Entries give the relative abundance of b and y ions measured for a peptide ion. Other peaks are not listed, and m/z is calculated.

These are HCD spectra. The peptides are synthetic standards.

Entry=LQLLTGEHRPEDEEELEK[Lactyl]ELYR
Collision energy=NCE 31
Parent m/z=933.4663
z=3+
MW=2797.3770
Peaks
1750.802(143) [y13]
1524.706(108) [y11]
1409.679(977) [y10]
1343.154(231) [y21++]
1312.640(35) [b21++]
1280.637(2419) [y9]
1279.125(5884) [y20++]
1222.582(3770) [y19++]
1174.566(86) [b19++]
1166.040(6328) [y18++]
1151.594(382) [y8]
1115.517(2866) [y17++]
1110.045(446) [b18++]
1087.006(444) [y16++]
1048.590(323) [b9]
1022.552(475) [y7]
1022.485(2164) [y15++]
1009.987(291) [b17++]
953.955(580) [y14++]
945.466(338) [b16++]
909.468(379) [y6]
892.489(185) [b8]
888.924(1169) [b15++]
875.905(554) [y13++]
827.378(62) [y12++]
780.425(785) [y5]
755.430(97) [b7]
695.360(477) [b12++]
580.309(552) [y4]
569.366(111) [b5]
468.318(183) [b4]
451.266(446) [y3]
390.716(131) [y5++]
355.234(4629) [b3]
338.182(553) [y2]
242.150(10000) [b2]
175.119(1082) [y1]
//

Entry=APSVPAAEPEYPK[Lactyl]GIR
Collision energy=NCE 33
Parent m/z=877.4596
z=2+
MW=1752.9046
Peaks
1585.822(487) [y14]
1498.790(156) [y13]
1399.722(10000) [y12]
1302.669(815) [y11]
1231.632(1263) [y10]
1160.595(1099) [y9]
1112.526(53) [b11]
1031.552(5845) [y8]
934.499(226) [y7]
841.941(48) [y15++]
805.457(884) [y6]
749.899(103) [y13++]
723.367(109) [b8]
705.351(126) [b13++]
700.364(795) [y12++]
642.393(775) [y5]
594.325(76) [b7]
545.341(36) [y4]
523.287(82) [b6]
516.280(292) [y8++]
452.250(60) [b5]
355.198(871) [b4]
345.224(178) [y3]
256.129(2024) [b3]
175.119(729) [y1]
169.097(1586) [b2]
//

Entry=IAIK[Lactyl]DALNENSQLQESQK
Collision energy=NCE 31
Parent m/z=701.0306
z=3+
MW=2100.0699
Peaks
1369.696(505) [b12]
1304.608(130) [y11]
1241.637(475) [b11]
1190.565(2703) [y10]
1154.605(277) [b10]
1061.522(2546) [y9]
1040.562(1300) [b9]
947.479(5718) [y8]
913.960(391) [b16++]
911.520(2546) [b8]
902.440(1827) [y15++]
860.447(4033) [y7]
797.477(1758) [b7]
732.389(9521) [y6]
709.350(513) [y12++]
684.393(9722) [b6]
619.305(7827) [y5]
613.356(3948) [b5]
531.265(834) [y9++]
498.329(1829) [b4]
491.246(5771) [y4]
366.698(470) [y6++]
362.203(5767) [y3]
342.700(430) [b6++]
307.181(812) [b5++]
298.213(1210) [b3]
275.171(977) [y2]
246.127(128) [y4++]
185.128(7305) [b2]
147.113(10000) [y1]
//

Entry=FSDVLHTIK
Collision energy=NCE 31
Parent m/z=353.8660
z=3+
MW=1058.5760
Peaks
825.483(677) [y7]
800.394(91) [b7]
710.456(4363) [y6]
611.388(10000) [y5]
562.287(63) [b5]
498.303(7363) [y4]
456.761(8232) [y8++]
449.203(198) [b4]
413.245(4363) [y7++]
400.701(138) [b7++]
361.245(4426) [y3]
355.732(5352) [y6++]
350.177(271) [b6++]
350.135(833) [b3]
306.197(1428) [y5++]
260.197(3669) [y2]
249.655(892) [y4++]
147.113(7378) [y1]
//